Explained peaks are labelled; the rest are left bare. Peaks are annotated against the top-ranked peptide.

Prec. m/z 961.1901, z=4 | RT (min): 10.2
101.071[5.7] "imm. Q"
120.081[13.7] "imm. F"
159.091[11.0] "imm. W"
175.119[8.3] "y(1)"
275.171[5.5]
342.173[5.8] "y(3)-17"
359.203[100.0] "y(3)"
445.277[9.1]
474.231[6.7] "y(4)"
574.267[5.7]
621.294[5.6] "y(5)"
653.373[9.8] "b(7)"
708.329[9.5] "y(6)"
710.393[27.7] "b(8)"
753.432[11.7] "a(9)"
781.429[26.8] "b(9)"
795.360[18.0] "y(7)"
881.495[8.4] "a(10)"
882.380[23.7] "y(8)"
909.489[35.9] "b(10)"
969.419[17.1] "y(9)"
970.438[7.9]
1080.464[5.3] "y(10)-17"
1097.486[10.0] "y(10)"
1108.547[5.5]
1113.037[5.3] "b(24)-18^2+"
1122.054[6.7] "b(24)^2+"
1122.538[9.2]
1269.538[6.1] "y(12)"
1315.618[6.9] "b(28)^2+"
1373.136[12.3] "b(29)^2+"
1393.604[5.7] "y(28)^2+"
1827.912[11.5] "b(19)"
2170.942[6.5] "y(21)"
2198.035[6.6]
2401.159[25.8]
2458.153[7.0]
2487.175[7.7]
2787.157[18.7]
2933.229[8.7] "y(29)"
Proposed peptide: GRPASLAGAQFGGSGLEDRPSSGSWGSGDQSSSSFDPSR, 99%
PTMs: none
Formula: C159H241N51O61
Theoretical neutral mass: 3840.7324 Da
Mass error: -0.3 ppm
Share of listed intensity explained: 80%
Cleavages seen: 19 of 38

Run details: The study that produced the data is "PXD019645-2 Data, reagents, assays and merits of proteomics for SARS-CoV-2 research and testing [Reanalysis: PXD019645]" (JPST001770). The digesting enzyme was trypsin. The instrument in this experiment was Orbitrap Fusion Lumos.